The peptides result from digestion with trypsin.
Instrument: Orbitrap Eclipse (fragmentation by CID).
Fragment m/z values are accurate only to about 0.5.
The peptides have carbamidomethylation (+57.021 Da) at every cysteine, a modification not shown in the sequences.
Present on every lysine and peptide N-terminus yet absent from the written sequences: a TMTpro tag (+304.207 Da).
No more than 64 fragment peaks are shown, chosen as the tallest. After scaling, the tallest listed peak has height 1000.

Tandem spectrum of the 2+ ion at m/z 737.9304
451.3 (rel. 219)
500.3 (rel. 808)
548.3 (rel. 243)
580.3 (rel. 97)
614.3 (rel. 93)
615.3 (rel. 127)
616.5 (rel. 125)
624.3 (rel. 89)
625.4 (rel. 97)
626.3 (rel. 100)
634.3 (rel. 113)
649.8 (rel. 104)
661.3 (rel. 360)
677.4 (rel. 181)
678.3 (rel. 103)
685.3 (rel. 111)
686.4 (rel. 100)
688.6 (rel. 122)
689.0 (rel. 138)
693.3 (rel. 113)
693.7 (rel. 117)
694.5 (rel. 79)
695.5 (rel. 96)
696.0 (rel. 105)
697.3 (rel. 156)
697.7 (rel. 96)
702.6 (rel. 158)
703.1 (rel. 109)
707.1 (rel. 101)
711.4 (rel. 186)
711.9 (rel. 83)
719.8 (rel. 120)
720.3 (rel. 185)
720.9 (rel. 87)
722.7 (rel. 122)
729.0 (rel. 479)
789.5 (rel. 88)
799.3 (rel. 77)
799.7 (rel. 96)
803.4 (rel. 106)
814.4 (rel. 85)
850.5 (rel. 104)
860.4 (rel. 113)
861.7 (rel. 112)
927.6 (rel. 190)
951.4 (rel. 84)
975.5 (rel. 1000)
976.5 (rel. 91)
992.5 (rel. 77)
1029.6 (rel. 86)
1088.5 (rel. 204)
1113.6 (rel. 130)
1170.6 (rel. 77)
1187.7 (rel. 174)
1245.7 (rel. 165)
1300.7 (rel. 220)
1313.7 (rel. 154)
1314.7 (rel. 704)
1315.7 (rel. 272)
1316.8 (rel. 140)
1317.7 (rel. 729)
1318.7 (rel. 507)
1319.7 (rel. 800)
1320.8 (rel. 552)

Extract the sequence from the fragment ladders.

The precursor sits at m/z 737.9304 with charge 2+, so the neutral mass is 1473.846 Da.

From a start of water plus a proton (19.018), the y ions read from the C-terminal end:
y? 500.3: +481.3 = an unread stretch
y? 615.3: +115.0 = D
y? 814.4: +199.1 = a gap that fits A + Q (order open)
y? 927.6: +113.2 = L/I
y? 1113.6: +186.0 = a gap that fits W, or A + D, or E + G, or S + V (order open)
From the final y ion to the full peptide (MH+): 361.3 = G with the terminal +304.21

b series from the N-terminal end, starting value H+ (1.007):
b? 548.3: +547.3 = a gap that fits D + Q, or E + N, or G + W, or R + S, after taking off the terminal +304.21 (order open)
b? 661.3: +113.0 = L/I
b? 803.4: +142.1 = tentatively A + A
b? 860.4: +57.0 = G
b? 975.5: +115.1 = D
b? 1088.5: +113.0 = L/I
b? 1187.7: +99.2 = V
b? 1300.7: +113.0 = L/I
Delta (MH+ - H2O - last b): 156.1 = R

What the steps support is G[gap 186.0]L[gap 142.1]GDLVLR; they leave the rest open. L = Leu or Ile.

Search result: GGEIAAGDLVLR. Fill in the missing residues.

186.0 Da is GE, whose residues add up to 186.064.
142.1 Da is AA, whose residues add up to 142.074.
Its calculated mass is 1473.848 Da, and the precursor gives 1473.846.

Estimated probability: 99%
Assigned peaks:
975.5	b8+
500.3	y4+
729.0	precursor-H2O++
661.3	b4+
548.3	b3+
1300.7	b11+
1088.5	b9+
927.6	y9+
1187.7	b10+
1113.6	y11+
615.3	y5+
860.4	b7+
803.4	b6+
976.5	b8+ M+1
814.4	y8+
1170.6	b10-NH3+